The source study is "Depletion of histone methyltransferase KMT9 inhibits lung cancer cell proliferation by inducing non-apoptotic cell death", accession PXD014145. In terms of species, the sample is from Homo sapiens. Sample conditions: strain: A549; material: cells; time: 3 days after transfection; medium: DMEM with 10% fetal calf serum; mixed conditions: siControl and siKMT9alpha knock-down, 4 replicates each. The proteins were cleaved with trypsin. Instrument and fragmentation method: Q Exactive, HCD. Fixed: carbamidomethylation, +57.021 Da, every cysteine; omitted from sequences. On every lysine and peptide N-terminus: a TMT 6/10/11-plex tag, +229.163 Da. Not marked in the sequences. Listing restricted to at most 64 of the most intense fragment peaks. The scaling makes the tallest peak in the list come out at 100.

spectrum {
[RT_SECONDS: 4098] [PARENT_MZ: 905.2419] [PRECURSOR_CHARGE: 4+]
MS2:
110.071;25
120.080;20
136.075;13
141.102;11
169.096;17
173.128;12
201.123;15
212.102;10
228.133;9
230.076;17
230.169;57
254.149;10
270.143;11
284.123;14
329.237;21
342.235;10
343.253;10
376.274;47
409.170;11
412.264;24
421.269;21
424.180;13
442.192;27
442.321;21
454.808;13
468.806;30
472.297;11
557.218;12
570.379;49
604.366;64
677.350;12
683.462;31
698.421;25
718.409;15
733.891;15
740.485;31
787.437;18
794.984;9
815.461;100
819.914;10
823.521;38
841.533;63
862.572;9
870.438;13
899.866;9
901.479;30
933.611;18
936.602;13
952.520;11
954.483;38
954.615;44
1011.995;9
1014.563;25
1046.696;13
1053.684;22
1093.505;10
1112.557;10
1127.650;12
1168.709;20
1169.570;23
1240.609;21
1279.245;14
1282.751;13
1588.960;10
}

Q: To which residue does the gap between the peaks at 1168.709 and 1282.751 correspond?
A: gap=114.042; residue=asparagine (N); residue mass=114.043

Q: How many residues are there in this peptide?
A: 30 residues long.

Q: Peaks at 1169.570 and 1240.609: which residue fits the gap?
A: Gap: 71.039 | Match: alanine (A) | Residue mass: 71.037

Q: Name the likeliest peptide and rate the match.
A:
  VIQLGTLVDNLTVDPATGDILAGCHPNPMK, 0.99

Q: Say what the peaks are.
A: [(110.07, "immonium H"), (141.10, "internal PA-CO"), (169.10, "internal PA"), (173.13, "internal TV-CO"), (201.12, "internal TV"), (212.10, "internal PN"), (228.13, "internal NL"), (230.08, "internal DN"), (230.17, "tag ion"), (270.14, "internal PAT"), (284.12, "internal DPA"), (329.24, "b1"), (376.27, "y1"), (442.19, "internal PATGD"), (442.32, "b2"), (570.38, "b3"), (604.37, "y3"), (677.35, "y10++"), (683.46, "b4"), (718.41, "y4"), (733.89, "y11++"), (740.49, "b5"), (815.46, "y5"), (819.91, "y13++"), (823.52, "b6-H2O"), (841.53, "b6"), (870.44, "y14++"), (936.60, "b7-H2O"), (952.52, "y6"), (954.48, "y16++"), (954.62, "b7"), (1012.00, "y17++"), (1053.68, "b8"), (1112.56, "y7"), (1168.71, "b9"), (1169.57, "y8"), (1240.61, "y9"), (1282.75, "b10")]

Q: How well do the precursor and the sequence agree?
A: With a calculated m/z of 905.2413, the error comes to +0.6 ppm.

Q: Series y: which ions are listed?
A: y1, y3, y4, y5, y6, y7, y8, y9, y10, y11, y13, y14, y16 and y17.